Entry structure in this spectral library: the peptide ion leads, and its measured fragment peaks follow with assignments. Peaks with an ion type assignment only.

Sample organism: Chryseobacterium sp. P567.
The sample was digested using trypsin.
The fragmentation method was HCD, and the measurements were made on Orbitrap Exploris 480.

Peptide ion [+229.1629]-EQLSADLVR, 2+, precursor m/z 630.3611
[
1085.60[100] <b8>,
986.53[294] <b7>,
901.51[168] <y8>,
873.45[999] <b6>,
773.45[85] <y7>,
758.42[83] <b5>,
687.39[104] <b4>,
660.37[84] <y6>,
621.36[80] <prec-H2O++>,
600.36[155] <b3>,
572.36[44] <a3>,
502.30[33] <y4>,
487.27[211] <b2>,
459.28[45] <a2>,
387.27[616] <y3>,
370.25[34] <y3-NH3>,
359.21[193] <b1>,
331.22[98] <a1>,
274.19[41] <y2>,
274.10[51] <internal-SAD>,
257.16[98] <y2-NH3>,
230.17[273] <tag ion>,
175.12[559] <y1>,
158.09[75] <y1-NH3>,
112.09[33] <R-NH3 immonium>
]
Posterior probability: 0.99

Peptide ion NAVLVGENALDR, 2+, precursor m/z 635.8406
[
1085.59[197] <y10>,
986.52[929] <y9>,
969.50[32] <y9-NH3>,
873.44[786] <y8>,
856.42[37] <y8-NH3>,
774.37[966] <y7>,
757.35[49] <y7-NH3>,
717.35[91] <y6>,
588.31[167] <y5>,
571.28[39] <y5-NH3>,
474.27[55] <y4>,
457.24[30] <y4-NH3>,
403.23[35] <y3>,
398.24[132] <b4>,
386.20[29] <y3-NH3>,
381.21[26] <b4-NH3>,
372.15[70] <internal-GENA>,
301.11[41] <internal-GEN>,
299.17[36] <internal-NAL>,
290.15[50] <y2>,
285.16[999] <b3>,
273.12[40] <y2-NH3>,
268.13[152] <b3-NH3>,
267.15[93] <b3-H2O>,
257.16[116] <a3>,
213.16[118] <internal-VL>,
186.09[678] <b2>,
185.16[152] <internal-VL-CO>,
175.12[469] <y1>,
171.11[29] <internal-AV>,
158.09[557] <a2>
]
Posterior probability: 0.99

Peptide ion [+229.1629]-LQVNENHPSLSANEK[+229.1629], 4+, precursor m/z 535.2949
[
1064.57[333] <b7>,
1036.57[80] <a7>,
927.51[527] <b6>,
813.46[145] <b5>,
760.40[145] <b12++>,
751.40[103] <b12-H2O++>,
724.89[184] <b11++>,
715.88[543] <b11-H2O++>,
684.42[96] <b4>,
681.37[126] <b10++>,
673.37[268] <y4-NH3>,
672.37[181] <b10-H2O++>,
624.83[345] <b9++>,
619.36[269] <y3>,
615.82[305] <b9-H2O++>,
602.33[522] <y3-NH3>,
570.38[143] <b3>,
532.79[466] <b7++>,
505.32[475] <y2>,
487.31[172] <y2-H2O>,
471.31[458] <b2>,
376.28[999] <y1>,
343.25[193] <b1>,
244.16[108] <y2-H2O++>,
230.17[390] <tag ion>,
185.09[90] <internal-PS>,
110.07[625] <H immonium>
]
Posterior probability: 0.99

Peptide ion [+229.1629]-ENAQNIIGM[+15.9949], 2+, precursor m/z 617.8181
[
1069.58[23] <b8>,
1012.56[88] <b7>,
984.57[21] <a7>,
899.48[392] <b6>,
882.45[26] <b6-NH3>,
871.48[169] <a6>,
786.39[999] <b5>,
769.36[29] <b5-NH3>,
758.40[97] <a5>,
672.35[330] <b4>,
644.36[41] <a4>,
544.29[189] <b3>,
516.30[40] <a3>,
473.26[119] <b2>,
359.21[42] <b1>,
336.16[70] <y3>,
243.11[19] <internal-QN>,
230.17[49] <tag ion>,
223.07[521] <y2>,
205.06[35] <y2-H2O>,
166.05[341] <y1>,
159.08[393] <y2-CH4SO>
]
Posterior probability: 0.99

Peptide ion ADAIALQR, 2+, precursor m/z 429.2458
[
786.45[104] <y7>,
671.42[351] <y6>,
600.38[324] <y5>,
487.30[999] <y4>,
470.27[59] <y4-NH3>,
416.26[227] <y3>,
399.24[40] <y3-NH3>,
303.18[75] <y2>,
286.15[145] <y2-NH3>,
258.11[293] <b3>,
256.17[38] <internal-AIA>,
187.07[390] <b2>,
185.13[125] <internal-AI>,
175.12[256] <y1>,
159.08[205] <a2>,
157.13[258] <internal-AI-CO>
]
Posterior probability: 0.99

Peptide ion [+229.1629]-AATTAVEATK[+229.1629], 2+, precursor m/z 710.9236
[
1120.64[394] <y9>,
1049.60[357] <y8>,
1045.57[168] <b9>,
948.56[342] <y7>,
944.52[322] <b8>,
873.49[544] <b7>,
847.51[292] <y6>,
776.47[371] <y5>,
744.44[486] <b6>,
701.92[381] <prec-H2O++>,
677.40[536] <y4>,
645.38[530] <b5>,
627.36[89] <b5-H2O>,
617.38[88] <a5>,
574.34[333] <b4>,
556.33[71] <b4-H2O>,
548.36[539] <y3>,
546.34[71] <a4>,
477.32[353] <y2>,
473.29[366] <b3>,
445.30[71] <a3>,
376.28[420] <y1>,
372.24[444] <b2>,
344.25[138] <a2>,
301.21[567] <b1>,
273.21[246] <a1>,
230.17[999] <tag ion>
]
Posterior probability: 0.99